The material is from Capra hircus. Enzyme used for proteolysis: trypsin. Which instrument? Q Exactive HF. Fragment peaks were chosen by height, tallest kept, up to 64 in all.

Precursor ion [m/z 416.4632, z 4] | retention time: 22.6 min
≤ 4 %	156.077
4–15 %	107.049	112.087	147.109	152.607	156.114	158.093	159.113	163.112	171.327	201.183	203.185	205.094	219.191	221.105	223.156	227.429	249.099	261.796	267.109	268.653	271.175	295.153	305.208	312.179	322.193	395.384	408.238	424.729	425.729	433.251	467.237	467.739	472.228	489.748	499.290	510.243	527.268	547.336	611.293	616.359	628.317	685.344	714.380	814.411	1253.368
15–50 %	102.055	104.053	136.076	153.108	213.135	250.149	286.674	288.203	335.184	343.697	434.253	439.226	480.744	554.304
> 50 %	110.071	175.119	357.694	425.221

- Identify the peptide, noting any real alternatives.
  (itraq8)-H(cam)TNYTMEHIR, probability 90%

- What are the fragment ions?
    102.055 E immonium
  104.053 M immonium
  110.071 H immonium
  112.087 R-NH3 immonium
  136.076 Y immonium
  158.093 y1-NH3
  175.119 y1
  213.135 y3^2
  249.099 int EH-H2O
  250.149 b1^2
  267.109 int EH
  268.653 y4-H2O^2
  271.175 y2-NH3
  288.203 y2
  357.694 b3^2
  408.238 y3-NH3
  439.226 b4^2
  480.744 b5-H2O^2
  489.748 b5^2
  499.290 b1
  554.304 y4
  685.344 y5
  714.380 b3

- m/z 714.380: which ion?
  m/z 714.380 represents b3, namely the first 3 residues (HTN), charge 1+.

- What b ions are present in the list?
  b1, b3, b4 and b5.

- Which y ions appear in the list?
  y1, y2, y3, y4 and y5.